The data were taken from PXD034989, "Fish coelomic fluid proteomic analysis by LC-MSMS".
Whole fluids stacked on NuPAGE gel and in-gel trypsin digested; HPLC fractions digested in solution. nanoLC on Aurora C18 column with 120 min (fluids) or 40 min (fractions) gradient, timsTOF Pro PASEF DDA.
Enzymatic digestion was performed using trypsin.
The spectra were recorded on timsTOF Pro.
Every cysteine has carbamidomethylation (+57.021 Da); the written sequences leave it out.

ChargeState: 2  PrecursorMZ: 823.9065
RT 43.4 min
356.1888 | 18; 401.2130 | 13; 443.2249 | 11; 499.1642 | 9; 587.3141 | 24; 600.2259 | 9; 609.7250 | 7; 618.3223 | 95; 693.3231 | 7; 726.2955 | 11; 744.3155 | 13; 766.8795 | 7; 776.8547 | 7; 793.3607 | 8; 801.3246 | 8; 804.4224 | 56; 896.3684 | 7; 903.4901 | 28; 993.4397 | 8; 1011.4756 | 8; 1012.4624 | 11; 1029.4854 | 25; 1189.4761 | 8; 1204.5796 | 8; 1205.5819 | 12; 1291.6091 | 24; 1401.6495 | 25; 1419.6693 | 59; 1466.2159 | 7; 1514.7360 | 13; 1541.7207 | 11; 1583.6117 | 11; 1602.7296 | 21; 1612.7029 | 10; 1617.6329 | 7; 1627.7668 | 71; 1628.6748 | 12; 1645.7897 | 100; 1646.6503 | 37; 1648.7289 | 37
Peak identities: 618.3223 y5, 804.4224 y7 +SV, 903.4901 y8 +V, 1204.5796 y11 +GDE, 1291.6091 y12 +S, 1419.6693 y13 +Q, 766.8795 y14++ +L, 356.1888 b3 +NLQ, 443.2249 b4 +S, 744.3155 b7 +GDE, 1029.4854 b10 +VSV, 1401.6495 y13-H2O, 1514.7360 y14-H2O, 726.2955 b7-H2O, 1011.4756 b10-H2O, 1012.4624 b10-NH3
Best candidate: NLQSGDEVSVPYNPK
Certainty: confident, 99%
Calculated mass: 1645.7948 Da
Matched intensity: 48%
Bond coverage: 7 of 14
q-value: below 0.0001
Observed mass: 1645.798 Da
Stretches of unproven order: G5-E7, S9-V10, P11-K15